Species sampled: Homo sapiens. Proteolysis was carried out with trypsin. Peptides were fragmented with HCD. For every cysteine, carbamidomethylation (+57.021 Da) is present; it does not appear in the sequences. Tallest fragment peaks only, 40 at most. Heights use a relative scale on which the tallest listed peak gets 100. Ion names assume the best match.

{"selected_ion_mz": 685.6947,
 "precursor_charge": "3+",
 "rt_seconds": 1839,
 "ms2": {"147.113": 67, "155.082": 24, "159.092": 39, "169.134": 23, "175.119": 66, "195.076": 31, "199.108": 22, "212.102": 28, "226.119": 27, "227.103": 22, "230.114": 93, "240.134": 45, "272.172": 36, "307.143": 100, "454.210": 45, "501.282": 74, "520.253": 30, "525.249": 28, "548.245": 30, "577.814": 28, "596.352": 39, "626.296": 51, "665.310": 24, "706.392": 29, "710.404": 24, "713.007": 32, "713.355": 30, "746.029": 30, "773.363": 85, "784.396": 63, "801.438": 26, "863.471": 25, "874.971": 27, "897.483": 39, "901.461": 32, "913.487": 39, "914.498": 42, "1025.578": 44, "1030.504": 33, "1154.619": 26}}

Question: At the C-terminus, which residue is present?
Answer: The residue is lysine (K).

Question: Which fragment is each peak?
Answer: 147.113: y1 +K, 307.143: y2 +C, 454.210: y3 +F, 525.249: y4 +A, 626.296: y5 +T, 773.363: y6 +F, 901.461: y7 +K, 1030.504: y8 +E, 913.487: y15^2, 230.114: b2 +TQ, 784.396: b7, 897.483: b8 +L, 1025.578: b9 +K, 1154.619: b10 +E, 577.814: b10^2, 801.438: b14^2, 874.971: b15^2 +F, 212.102: b2-H2O, 706.392: b12-H2O^2, 199.108: TP internal

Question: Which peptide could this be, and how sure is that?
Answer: TQTPRAELKEKFTAFCK (99%)

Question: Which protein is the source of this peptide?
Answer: Prostaglandin-H2 D-isomerase (PTGDS, P41222), residues 152 to 168.

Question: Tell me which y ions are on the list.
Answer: y1, y2, y3, y4, y5, y6, y7, y8 and y15.

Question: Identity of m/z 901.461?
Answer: mz=901.461; ion=y7; description=the last 7 residues (KFTAFCK), charge 1+